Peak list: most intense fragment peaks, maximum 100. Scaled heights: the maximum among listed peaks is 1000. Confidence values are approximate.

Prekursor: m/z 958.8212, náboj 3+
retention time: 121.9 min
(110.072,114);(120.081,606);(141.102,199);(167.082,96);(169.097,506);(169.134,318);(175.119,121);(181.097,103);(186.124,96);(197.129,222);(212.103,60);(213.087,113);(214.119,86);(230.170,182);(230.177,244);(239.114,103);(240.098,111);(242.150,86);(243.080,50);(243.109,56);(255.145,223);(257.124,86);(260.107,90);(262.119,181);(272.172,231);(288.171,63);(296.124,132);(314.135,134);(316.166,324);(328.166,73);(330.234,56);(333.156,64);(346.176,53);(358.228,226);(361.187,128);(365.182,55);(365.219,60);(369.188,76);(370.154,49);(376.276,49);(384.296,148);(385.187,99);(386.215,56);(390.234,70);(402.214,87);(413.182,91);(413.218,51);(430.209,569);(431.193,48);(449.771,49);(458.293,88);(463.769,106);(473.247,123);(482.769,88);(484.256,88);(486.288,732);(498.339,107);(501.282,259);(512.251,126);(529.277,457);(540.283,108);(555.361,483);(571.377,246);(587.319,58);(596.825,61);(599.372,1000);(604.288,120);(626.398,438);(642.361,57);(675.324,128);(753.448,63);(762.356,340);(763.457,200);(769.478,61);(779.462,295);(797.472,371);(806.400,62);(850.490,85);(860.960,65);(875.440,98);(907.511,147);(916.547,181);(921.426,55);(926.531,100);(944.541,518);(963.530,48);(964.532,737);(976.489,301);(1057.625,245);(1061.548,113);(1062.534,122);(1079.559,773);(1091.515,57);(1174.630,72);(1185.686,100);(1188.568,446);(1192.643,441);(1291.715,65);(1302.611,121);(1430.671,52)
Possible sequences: {"(tmt)-QQLPTFLQQMQNPDTLSAMSNPR": 0.99}
Molecular formula: C120[13C]4H201N34[15N]O39S2 | Precursor mass error: +1.8 ppm | Intensity explained: 43% | Bonds covered: 20 of 22 | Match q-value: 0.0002
Interpreted peaks: 120.081 -> imm(F), 175.119 -> y1, 230.170 -> whole tag, 255.145 -> y2-NH3, 272.172 -> y2, 296.124 -> internal PDT-H2O, 314.135 -> internal PDT, 328.166 -> internal PTF-H2O, 330.234 -> a1, 346.176 -> internal PTF, 358.228 -> b1, 369.188 -> y3-NH3, 386.215 -> y3, 458.293 -> a2, 473.247 -> y4, 486.288 -> b2, 571.377 -> a3, 587.319 -> internal PTFLQ, 599.372 -> b3, 604.288 -> y5, 675.324 -> y6, 762.356 -> y7, 769.478 -> a5, 779.462 -> b5-H2O, 797.472 -> b5, 875.440 -> y8, 916.547 -> a6, 926.531 -> b6-H2O, 944.541 -> b6, 976.489 -> y9, 1057.625 -> b7, 1091.515 -> y10, 1185.686 -> b8, 1188.568 -> y11, 1302.611 -> y12, 1430.671 -> y13

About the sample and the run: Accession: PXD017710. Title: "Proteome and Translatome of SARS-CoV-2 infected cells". The sample originates from Homo sapiens. Sample conditions: run type: fraction series; material: cells; fraction: 7. Digestion of the proteins employed trypsin. MS/MS on Q Exactive HF, fragmentation by HCD.